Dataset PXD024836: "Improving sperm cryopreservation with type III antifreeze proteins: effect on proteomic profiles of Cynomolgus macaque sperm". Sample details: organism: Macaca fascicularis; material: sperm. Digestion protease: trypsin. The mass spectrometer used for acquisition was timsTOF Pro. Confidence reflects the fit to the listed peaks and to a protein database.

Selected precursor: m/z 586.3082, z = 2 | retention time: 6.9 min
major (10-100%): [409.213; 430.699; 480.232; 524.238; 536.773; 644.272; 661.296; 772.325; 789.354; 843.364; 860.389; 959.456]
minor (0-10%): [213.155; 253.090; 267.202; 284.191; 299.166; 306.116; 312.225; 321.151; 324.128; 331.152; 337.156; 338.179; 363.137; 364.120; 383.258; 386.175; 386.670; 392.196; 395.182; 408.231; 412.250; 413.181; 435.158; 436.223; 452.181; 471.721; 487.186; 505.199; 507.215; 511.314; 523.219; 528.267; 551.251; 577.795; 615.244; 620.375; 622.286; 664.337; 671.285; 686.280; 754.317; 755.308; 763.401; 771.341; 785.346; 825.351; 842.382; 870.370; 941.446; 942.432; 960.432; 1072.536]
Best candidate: VLVAQHDAYR
Match probability: 99%
Elemental formula: C52H82N16O15 | Calculated mass: 1170.6146 Da | Error: -10.8 ppm | Explained intensity: 91% | Bond coverage: 8 of 9 | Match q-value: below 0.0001 | Stretches of unproven order: Y9-R10
Peaks accounted for: 213.155 b2, 253.090 HD internal, 284.191 LVA internal, 299.166 VAQ internal, 312.225 b3, 321.151 y2-NH3, 324.128 HDA internal, 331.152 y5²⁺, 337.156 AQH internal, 338.179 y2, 383.258 b4, 386.175 y6-H2O²⁺, 386.670 y6-NH3²⁺, 395.182 y6²⁺, 409.213 y3, 412.250 LVAQ internal, 430.699 y7²⁺, 436.223 VAQH internal, 452.181 AQHD internal, 471.721 y8-NH3²⁺, 480.232 y8²⁺, 487.186 HDAY internal, 507.215 y4-NH3, 511.314 b5, 524.238 y4, 528.267 y9-NH3²⁺, 536.773 y9²⁺, 577.795 parent-NH3²⁺, 644.272 y5-NH3, 661.296 y5, 763.401 b7, 771.341 y6-H2O, 772.325 y6-NH3, 789.354 y6, 842.382 y7-H2O, 843.364 y7-NH3, 860.389 y7, 941.446 y8-H2O, 942.432 y8-NH3, 959.456 y8, 1072.536 y9